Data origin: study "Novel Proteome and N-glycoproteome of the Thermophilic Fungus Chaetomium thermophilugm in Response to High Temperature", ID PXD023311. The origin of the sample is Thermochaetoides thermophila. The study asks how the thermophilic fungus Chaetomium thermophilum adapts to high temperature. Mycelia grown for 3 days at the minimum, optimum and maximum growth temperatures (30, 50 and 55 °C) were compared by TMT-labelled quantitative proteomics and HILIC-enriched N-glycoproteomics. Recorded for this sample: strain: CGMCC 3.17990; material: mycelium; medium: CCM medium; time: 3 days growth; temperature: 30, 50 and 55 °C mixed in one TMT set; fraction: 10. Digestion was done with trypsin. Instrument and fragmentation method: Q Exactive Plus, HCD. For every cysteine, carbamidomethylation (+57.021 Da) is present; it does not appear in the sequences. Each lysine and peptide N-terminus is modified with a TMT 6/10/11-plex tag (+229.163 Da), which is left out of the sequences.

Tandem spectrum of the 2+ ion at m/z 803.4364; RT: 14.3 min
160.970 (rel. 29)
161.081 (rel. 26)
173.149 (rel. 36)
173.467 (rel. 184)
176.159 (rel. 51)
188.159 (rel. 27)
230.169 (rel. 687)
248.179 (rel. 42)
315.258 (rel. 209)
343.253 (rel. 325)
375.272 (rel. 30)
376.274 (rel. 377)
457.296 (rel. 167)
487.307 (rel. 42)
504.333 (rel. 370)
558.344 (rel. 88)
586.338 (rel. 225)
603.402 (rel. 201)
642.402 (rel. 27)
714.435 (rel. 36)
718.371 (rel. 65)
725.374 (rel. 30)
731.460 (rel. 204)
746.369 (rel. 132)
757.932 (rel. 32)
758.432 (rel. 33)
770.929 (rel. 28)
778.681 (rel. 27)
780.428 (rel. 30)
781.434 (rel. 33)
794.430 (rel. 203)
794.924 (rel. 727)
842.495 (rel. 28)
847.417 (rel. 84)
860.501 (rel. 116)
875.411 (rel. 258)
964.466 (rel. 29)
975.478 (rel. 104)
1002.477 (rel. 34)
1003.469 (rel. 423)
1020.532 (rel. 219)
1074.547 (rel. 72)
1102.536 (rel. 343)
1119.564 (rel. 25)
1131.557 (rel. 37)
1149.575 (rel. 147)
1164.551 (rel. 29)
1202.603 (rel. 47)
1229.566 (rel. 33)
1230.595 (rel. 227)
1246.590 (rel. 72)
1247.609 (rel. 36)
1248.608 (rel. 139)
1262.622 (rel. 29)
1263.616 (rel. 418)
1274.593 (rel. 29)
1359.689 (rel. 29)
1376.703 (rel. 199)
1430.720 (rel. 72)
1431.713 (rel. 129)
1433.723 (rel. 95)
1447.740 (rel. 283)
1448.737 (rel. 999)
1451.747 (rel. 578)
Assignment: LNECEQVQK (high)
Modified residues: only the fixed ones; Calculated monoisotopic mass: 1604.8598 Da; Bond coverage: 8 of 8; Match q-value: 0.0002; Source protein: GMP synthase [glutamine-hydrolyzing] (CTHT_0036600, G0S7K1); Location: 265-273
Ions assigned: {"whole tag": 230.169, "a1": 315.258, "b1": 343.253, "y1": 376.274, "b2": 457.296, "y2-NH3": 487.307, "y2": 504.333, "a3": 558.344, "b3": 586.338, "y3": 603.402, "y4-NH3": 714.435, "a4": 718.371, "y4": 731.460, "b4": 746.369, "precursor-H2O^2": 794.430, "precursor-NH3^2": 794.924, "y5-H2O": 842.495, "a5": 847.417, "y5": 860.501, "b5": 875.411, "a6": 975.478, "b6": 1003.469, "y6": 1020.532, "a7": 1074.547, "b7": 1102.536, "y7-H2O": 1131.557, "y7": 1149.575, "a8": 1202.603, "b8": 1230.595, "y8-NH3": 1246.590, "y8": 1263.616}